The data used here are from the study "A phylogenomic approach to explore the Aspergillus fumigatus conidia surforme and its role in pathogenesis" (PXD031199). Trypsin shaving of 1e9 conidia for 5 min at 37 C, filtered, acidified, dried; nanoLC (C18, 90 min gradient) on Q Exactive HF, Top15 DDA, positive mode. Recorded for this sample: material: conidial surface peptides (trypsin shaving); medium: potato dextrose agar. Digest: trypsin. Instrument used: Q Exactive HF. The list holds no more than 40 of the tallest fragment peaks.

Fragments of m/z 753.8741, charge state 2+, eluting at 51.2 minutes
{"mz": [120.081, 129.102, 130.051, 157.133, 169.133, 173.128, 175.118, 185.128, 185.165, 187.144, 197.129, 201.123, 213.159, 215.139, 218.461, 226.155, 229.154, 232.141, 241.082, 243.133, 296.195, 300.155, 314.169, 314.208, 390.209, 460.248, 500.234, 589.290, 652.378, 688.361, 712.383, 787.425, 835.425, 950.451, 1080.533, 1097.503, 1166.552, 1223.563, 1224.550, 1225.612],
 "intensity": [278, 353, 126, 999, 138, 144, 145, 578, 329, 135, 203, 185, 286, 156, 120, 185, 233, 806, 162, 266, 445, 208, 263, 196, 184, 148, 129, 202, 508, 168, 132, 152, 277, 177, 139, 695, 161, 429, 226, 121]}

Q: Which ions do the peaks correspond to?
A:
| m/z | ion |
|---|---|
| 175.118 | y1+ +R |
| 232.141 | y2+ +G |
| 460.248 | y4+ +ID |
| 589.290 | y5+ +E |
| 688.361 | y6+ +V |
| 835.425 | y7+ +F |
| 950.451 | y8+ +D |
| 1223.563 | y11+ +GSE |
| 185.128 | b2+ +AI |
| 157.133 | a2+ |
| 185.165 | IV-CO internal |
| 213.159 | IV internal |
| 215.139 | EI-CO internal |
| 243.133 | EI internal |
| 120.081 | Imm-F |

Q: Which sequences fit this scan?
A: AIVGSEDFVEIDGR
Confidence: very high

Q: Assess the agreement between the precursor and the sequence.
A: The calculated m/z equals 753.8754; accordingly, the error equals -1.7 ppm.

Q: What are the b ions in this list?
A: b2.

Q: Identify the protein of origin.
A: Septin (IFM46972_08663, A0A8H3P994, Aspergillus udagawae), residues 228 to 241; number of other genes with the same peptide: 5.